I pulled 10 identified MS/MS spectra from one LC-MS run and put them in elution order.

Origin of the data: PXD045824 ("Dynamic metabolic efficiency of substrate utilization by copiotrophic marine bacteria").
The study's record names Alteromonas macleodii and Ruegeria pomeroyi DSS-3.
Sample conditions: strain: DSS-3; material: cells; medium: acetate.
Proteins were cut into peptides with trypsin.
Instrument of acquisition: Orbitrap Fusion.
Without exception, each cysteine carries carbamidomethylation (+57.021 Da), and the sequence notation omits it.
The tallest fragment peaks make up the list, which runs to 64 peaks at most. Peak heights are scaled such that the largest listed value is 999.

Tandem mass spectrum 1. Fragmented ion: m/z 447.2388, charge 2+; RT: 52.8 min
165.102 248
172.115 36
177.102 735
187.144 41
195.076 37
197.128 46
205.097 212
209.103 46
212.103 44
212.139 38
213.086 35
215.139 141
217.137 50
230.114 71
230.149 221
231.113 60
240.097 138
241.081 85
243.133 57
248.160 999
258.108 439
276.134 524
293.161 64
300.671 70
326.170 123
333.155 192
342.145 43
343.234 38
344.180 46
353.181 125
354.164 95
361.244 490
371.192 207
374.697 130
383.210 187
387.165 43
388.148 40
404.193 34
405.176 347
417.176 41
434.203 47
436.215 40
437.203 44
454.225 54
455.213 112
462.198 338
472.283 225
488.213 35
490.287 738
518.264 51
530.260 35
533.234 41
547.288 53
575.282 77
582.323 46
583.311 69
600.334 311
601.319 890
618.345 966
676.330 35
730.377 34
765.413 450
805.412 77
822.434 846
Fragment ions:
248.160: y2
361.244: y3
490.287: y4
618.345: y5
765.413: y6
383.210: y6++
822.434: y7
276.134: b3
404.193: b4
533.234: b5
230.149: y2-H2O
343.234: y3-H2O
600.334: y5-H2O
601.319: y5-NH3
300.671: y5-H2O++
374.697: y6-NH3++
805.412: y7-NH3
387.165: b4-NH3
177.102: int GF-CO
187.144: int IT-CO
197.128: int IT-H2O
205.097: int GF
215.139: int IT
230.114: int QE-CO
240.097: int QE-H2O
243.133: int EI
258.108: int QE
326.170: int EIT-H2O
333.155: int GFQ
344.180: int EIT
353.181: int QEI-H2O
371.192: int QEI
405.176: int FQE
462.198: int GFQE
518.264: int FQEI
Suggested sequence: AGFQEITK, 0.99
Precursor mass error: -2.7 ppm
Bond coverage: 6 of 7
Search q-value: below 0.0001
Source protein: Bacterial extracellular solute-binding protein, family 7 (SPO2573, Q5LQB9)
Organism: Ruegeria pomeroyi

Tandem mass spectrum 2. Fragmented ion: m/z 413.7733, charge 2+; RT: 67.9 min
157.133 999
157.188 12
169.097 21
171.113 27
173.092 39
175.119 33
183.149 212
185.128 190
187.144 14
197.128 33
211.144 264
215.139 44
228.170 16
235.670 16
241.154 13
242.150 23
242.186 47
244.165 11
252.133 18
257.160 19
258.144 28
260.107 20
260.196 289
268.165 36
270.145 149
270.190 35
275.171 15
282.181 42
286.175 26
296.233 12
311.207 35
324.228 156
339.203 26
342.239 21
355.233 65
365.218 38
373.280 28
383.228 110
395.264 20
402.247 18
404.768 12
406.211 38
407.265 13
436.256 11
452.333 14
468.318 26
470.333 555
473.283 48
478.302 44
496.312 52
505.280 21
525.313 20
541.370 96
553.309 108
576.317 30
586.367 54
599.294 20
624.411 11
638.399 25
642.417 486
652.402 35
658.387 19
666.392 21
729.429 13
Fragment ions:
260.196: y2
373.280: y3
470.333: y4
235.670: y4++
541.370: y5
642.417: y6
185.128: b2
286.175: b3
242.186: y2-H2O
624.411: y6-H2O
268.165: b3-H2O
339.203: b4-H2O
436.256: b5-H2O
157.133: a2
404.768: parent-H2O++
169.097: int AP
173.092: int TA
183.149: int PI-CO
187.144: int IT-CO
197.128: int IT-H2O
211.144: int PI
215.139: int IT
252.133: int TAP-H2O
270.145: int TAP
282.181: int API
324.228: int PIL
383.228: int ITAP
395.264: int APIL
Suggested sequence: AITAPILK, 0.99
Precursor mass error: -0.4 ppm
Bond coverage: 5 of 7
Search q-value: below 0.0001
Source protein: Tryptophan--tRNA ligase (trpS, Q5LWF0)
Organism: Ruegeria pomeroyi

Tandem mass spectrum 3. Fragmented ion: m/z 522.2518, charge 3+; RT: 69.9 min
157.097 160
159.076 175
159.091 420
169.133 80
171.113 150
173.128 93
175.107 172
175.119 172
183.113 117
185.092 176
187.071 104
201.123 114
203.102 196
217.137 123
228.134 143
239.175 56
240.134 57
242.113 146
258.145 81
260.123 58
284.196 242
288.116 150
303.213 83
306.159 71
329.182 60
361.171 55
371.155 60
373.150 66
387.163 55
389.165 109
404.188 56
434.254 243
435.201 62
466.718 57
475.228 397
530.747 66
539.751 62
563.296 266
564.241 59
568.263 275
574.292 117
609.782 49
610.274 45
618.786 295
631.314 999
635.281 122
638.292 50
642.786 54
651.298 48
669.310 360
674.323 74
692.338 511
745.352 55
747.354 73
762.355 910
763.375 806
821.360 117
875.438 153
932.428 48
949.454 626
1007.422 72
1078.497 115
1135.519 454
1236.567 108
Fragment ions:
303.213: y2
434.254: y3
563.296: y4
692.338: y5
763.375: y6
949.454: y7
475.228: y7++
1078.497: y8
539.751: y8++
1135.519: y9
568.263: y9++
1236.567: y10
618.786: y10++
669.310: y11++
747.354: y13++
228.134: b3
329.182: b4
674.323: y5-H2O
932.428: y7-NH3
466.718: y7-NH3++
530.747: y8-H2O++
609.782: y10-H2O++
610.274: y10-NH3++
157.097: int GV
159.076: int TG
173.128: int VT-CO
175.107: int TT-CO
183.113: int VT-H2O
185.092: int TT-H2O
187.071: int GE
201.123: int VT
203.102: int TT
240.134: int GVT-H2O
242.113: int TTG-H2O
258.145: int GVT
260.123: int TTG
373.150: int GEW
387.163: int EWA
389.165: int TTGE
159.091: imm(W)
Suggested sequence: AGVTTGEWAEEMRK, 0.99
Precursor mass error: -1.0 ppm
Bond coverage: 11 of 13
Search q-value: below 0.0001
Source protein: Methylmalonyl-CoA mutase (SPO0368, Q5LXF8)
Organism: Ruegeria pomeroyi

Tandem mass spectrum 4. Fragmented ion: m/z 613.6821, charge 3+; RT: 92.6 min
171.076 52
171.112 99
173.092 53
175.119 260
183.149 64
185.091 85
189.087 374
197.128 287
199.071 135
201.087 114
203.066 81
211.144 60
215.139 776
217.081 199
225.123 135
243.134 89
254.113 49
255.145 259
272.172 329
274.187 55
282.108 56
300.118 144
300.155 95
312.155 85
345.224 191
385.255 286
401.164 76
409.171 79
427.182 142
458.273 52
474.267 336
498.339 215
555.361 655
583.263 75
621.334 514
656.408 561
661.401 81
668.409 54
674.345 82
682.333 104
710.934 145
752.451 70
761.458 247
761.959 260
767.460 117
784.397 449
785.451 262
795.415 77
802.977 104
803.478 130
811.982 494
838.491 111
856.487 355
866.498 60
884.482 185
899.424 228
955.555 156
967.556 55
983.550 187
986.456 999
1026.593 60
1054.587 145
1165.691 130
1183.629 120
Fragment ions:
175.119: y1
272.172: y2
385.255: y3
498.339: y4
555.361: y5
656.408: y6
785.451: y7
856.487: y8
955.555: y9
1165.691: y11
661.401: y12++
710.934: y13++
761.458: y14++
811.982: y15++
217.081: b2
674.345: b6
884.482: b8
983.550: b9
1054.587: b10
1183.629: b11
255.145: y2-NH3
752.451: y14-H2O++
802.977: y15-H2O++
199.071: b2-H2O
300.118: b3-H2O
401.164: b4-H2O
189.087: a2
1026.593: a10
171.112: int VA
173.092: int AE-CO
183.149: int PI-CO
201.087: int AE
211.144: int PI
300.155: int VAE
458.273: int TTVR
761.959: y14++ isotope
803.478: y15-H2O++ isotope
Suggested sequence: DTTTVRPIVAETGLLPR, 0.99
Precursor mass error: -0.9 ppm
Bond coverage: 14 of 16
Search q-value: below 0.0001
Source protein: Polyribonucleotide nucleotidyltransferase (pnp, Q5LN23)
Organism: Ruegeria pomeroyi

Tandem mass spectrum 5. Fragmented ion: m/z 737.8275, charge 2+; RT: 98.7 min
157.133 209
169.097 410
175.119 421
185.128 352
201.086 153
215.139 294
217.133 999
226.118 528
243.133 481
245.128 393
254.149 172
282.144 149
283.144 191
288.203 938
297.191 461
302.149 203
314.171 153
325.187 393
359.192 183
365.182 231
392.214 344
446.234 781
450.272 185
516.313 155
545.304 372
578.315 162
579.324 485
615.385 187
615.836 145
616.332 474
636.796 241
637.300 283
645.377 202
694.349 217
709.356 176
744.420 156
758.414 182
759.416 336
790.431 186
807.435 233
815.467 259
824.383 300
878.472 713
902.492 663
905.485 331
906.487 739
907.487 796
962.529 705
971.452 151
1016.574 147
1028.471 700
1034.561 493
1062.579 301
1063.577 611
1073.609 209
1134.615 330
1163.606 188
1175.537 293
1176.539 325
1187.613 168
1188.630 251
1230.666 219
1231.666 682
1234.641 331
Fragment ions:
392.214: y4
578.315: y6
709.356: y7
824.383: y8
971.452: y9
1028.471: y10
1175.537: y11
636.796: y12++
637.300: y12++ isotope
1176.539: y11 isotope
Suggested sequence: SDPFGFDMSVSSAK, 0.90
Precursor mass error: -2.8 ppm
Bond coverage: 8 of 13
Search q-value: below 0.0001
Source protein: DnaJ domain protein (SPO2850, Q5LPJ8)
Organism: Ruegeria pomeroyi

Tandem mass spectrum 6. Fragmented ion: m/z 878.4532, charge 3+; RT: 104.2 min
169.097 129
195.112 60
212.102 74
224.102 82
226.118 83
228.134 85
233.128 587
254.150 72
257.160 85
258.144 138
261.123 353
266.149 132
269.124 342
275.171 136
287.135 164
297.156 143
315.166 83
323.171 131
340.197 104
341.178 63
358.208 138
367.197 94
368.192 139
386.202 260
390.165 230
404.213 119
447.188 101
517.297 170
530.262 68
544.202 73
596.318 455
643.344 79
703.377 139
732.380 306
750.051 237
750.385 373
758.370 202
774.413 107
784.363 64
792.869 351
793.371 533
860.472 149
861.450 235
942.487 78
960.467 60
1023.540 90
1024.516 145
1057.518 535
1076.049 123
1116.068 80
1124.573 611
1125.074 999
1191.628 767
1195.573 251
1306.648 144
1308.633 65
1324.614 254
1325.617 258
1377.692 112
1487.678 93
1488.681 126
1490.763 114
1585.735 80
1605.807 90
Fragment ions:
732.380: y6
860.472: y7
1023.540: y8
1191.628: y10
596.318: y10++
1306.648: y11
1377.692: y12
1490.763: y13
1605.807: y14
1076.049: y19++
1124.573: y20++
228.134: b3
315.166: b4
386.202: b5
1116.068: y20-NH3++
297.156: b4-H2O
368.192: b5-H2O
942.487: b19-H2O++
358.208: a5
258.144: int VSA
266.149: int APP
367.197: int PPAT
447.188: int DPAY
530.262: int PPATY
643.344: int PPATYL
1125.074: y20++ isotope
Suggested sequence: AGVSAPPATYLDLADPAYKGQVCIR, 0.99
Precursor mass error: +2.2 ppm
Bond coverage: 12 of 24
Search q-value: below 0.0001
Source protein: Ferric iron ABC transporter, periplasmic ferric iron-binding protein (SPO3287, Q5LNC5)
Organism: Ruegeria pomeroyi
Probably co-isolated: GIPYEGNYSAWLEQK, 2+, precursor 877.92. Ions: y2 275.171, y3 404.213, y4 517.297, y5 703.377, y6 774.413, y7 861.450, y10 1195.573, y11 1324.614, y12 1487.678

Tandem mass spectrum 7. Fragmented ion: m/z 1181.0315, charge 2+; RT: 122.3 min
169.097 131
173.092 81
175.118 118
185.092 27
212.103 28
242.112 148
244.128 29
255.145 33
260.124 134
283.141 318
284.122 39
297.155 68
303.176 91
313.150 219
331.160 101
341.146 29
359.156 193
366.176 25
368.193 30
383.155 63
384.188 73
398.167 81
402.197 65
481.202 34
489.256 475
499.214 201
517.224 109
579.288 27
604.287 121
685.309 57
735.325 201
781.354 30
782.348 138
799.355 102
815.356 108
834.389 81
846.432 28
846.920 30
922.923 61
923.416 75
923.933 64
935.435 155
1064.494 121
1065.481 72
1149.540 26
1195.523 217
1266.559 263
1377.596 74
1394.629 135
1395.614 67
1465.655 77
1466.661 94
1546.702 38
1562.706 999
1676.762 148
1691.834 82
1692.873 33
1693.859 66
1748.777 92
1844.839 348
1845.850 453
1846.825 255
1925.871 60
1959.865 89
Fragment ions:
175.118: y1
303.176: y2
489.256: y3
604.287: y4
735.325: y5
834.389: y6
935.435: y7
1195.523: y9
1266.559: y10
1394.629: y11
1465.655: y12
1562.706: y13
1676.762: y14
1844.839: y16
922.923: y16++
1959.865: y17
260.124: b3
331.160: b4
402.197: b5
517.224: b6
685.309: b8
799.355: b9
1377.596: y11-NH3
242.112: b3-H2O
313.150: b4-H2O
384.188: b5-H2O
499.214: b6-H2O
781.354: b9-H2O
169.097: int PA
173.092: int AT
212.103: int NP
244.128: int ATA
283.141: int PAN
284.122: int ADP
297.155: int PAQ
359.156: int TAAD
368.193: int PAQA
398.167: int DPAN
579.288: int PANPAQ
1466.661: y12 isotope
1845.850: y16 isotope
Suggested sequence: SATAADPANPAQAMETVMDWQR, 0.99
Precursor mass error: -1.7 ppm
Bond coverage: 17 of 21
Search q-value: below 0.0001
Source protein: Phasin domain-containing protein (SPO0412, Q5LWD0)
Organism: Ruegeria pomeroyi

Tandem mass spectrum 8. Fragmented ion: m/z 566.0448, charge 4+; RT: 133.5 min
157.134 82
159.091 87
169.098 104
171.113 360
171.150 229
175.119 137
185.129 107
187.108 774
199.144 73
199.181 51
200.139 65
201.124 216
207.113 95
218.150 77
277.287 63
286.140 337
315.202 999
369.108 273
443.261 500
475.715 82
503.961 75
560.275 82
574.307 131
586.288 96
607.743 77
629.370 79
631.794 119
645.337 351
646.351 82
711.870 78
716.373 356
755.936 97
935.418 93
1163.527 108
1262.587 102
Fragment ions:
218.150: y2
315.202: y3
443.261: y5
574.307: y6
645.337: y7
716.373: y8
171.113: b2
286.140: b3
1262.587: b12
631.794: b12++
200.139: y2-H2O
201.124: y2-NH3
157.134: int LA-CO
169.098: int AP
185.129: int LA
Suggested sequence: AVDLYDAKADAEAVLAAMGAPAK, 0.90
Precursor mass error: +4.0 ppm
Bond coverage: 9 of 22
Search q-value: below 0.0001
Source protein: Phenylalanine--tRNA ligase beta subunit (pheT, Q5LMS3)
Organism: Ruegeria pomeroyi

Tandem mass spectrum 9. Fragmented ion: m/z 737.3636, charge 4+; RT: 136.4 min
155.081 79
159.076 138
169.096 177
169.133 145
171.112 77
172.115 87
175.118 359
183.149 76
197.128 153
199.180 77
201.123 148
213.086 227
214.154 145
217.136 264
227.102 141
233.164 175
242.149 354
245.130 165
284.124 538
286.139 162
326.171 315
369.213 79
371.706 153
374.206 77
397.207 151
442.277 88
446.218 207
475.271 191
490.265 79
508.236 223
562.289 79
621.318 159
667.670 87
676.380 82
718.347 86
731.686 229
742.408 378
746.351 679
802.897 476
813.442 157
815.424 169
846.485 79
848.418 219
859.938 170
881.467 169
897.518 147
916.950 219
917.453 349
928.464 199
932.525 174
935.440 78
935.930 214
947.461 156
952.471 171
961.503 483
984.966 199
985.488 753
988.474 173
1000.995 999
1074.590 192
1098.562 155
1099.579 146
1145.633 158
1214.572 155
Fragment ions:
175.118: y1
475.271: y4
446.218: y8++
746.351: y14++
802.897: y15++
916.950: y17++
952.471: y18++
1000.995: y19++
667.670: y19+++
242.149: b2
490.265: b4
815.424: b7
928.464: b8-H2O
214.154: a2
284.124: int PAD
326.171: int PDL
397.207: int PADI
917.453: y17++ isotope
Suggested sequence: IQFTPDLMPADILGSEVLDTAEDGSRR, 0.90
Precursor mass error: -6.4 ppm
Bond coverage: 11 of 26
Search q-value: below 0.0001
Source protein: ATPase, MoxR family (SPO0139, Q5LWU6)
Organism: Ruegeria pomeroyi
Probably co-isolated: MIETPYLLFLGDAPDQLAAK, 3+, precursor 736.05. Ions: b2 245.130, y7 742.408, y8 813.442, b7 848.418, b8 961.503, y10 985.488

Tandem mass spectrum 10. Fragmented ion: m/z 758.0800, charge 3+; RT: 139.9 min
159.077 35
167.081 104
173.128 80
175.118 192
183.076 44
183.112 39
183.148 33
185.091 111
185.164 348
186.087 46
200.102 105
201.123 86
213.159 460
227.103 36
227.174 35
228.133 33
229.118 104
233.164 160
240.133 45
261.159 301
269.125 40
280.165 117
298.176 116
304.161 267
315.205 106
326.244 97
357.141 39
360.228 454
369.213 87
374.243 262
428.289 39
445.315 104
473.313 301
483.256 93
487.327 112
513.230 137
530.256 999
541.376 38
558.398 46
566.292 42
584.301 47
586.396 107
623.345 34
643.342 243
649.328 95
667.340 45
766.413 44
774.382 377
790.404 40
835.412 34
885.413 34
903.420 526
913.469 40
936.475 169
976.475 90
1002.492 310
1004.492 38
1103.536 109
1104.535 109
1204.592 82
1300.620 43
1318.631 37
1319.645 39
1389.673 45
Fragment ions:
175.118: y1
304.161: y2
530.256: y4
643.342: y5
774.382: y6
903.420: y7
1002.492: y8
1103.536: y9
1204.592: y10
1318.631: y11
1389.673: y12
213.159: b2
360.228: b3
473.313: b4
586.396: b5
513.230: y4-NH3
885.413: y7-H2O
1300.620: y11-H2O
835.412: y15-NH3++
185.164: a2
445.315: a4
558.398: a5
167.081: int PS-H2O
173.128: int SL-CO
183.112: int SL-H2O
185.091: int PS
186.087: int AN
201.123: int SL
227.103: int PE
227.174: int LL
229.118: int VE
233.164: int LF-CO
261.159: int LF
280.165: int LPS-H2O
298.176: int LPS
369.213: int PSLA
374.243: int LFL
483.256: int PSLAN
487.327: int LFLL
584.301: int PSLANT
1104.535: y9 isotope
1319.645: y11 isotope
Suggested sequence: VLFLLPSLANTTVEMIPEER, 0.99
Precursor mass error: -0.1 ppm
Bond coverage: 15 of 19
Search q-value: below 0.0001
Source protein: Transcriptional regulator, GntR family (gntR, Q5LUA6)
Organism: Ruegeria pomeroyi